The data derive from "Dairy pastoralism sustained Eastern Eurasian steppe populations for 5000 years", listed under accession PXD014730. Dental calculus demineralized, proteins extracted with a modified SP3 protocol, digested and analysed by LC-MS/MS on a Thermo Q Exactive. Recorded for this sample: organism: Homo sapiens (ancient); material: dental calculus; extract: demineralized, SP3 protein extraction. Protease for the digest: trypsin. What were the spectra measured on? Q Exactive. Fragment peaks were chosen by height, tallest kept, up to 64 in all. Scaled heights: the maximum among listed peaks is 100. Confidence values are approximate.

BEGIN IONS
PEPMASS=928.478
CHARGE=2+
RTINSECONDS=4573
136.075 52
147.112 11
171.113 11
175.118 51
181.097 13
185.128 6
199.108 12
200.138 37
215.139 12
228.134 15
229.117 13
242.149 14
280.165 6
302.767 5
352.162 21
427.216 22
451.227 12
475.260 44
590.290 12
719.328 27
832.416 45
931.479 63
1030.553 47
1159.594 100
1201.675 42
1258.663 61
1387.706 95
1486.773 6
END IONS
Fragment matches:
171.11	int(PT-28)
175.12	y1
181.10	int(PT-18)
199.11	int(PT)
229.12	int(VE)
352.16	b4-18
427.22	int(PTVE)
451.23	b5-18
475.26	y5
590.29	y6
719.33	y7
832.42	y8
931.48	y9
1030.55	y10
1159.59	y11
1258.66	y12
1387.71	y13
1486.77	y14
Peptide matches: {"GNPTVEVEVVLEDGTAAR": "secure, 99%"}
Modifications: none; Elemental formula: C78H130N22O30; Intensity explained: 77%; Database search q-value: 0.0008; Measured neutral mass: 1854.941 Da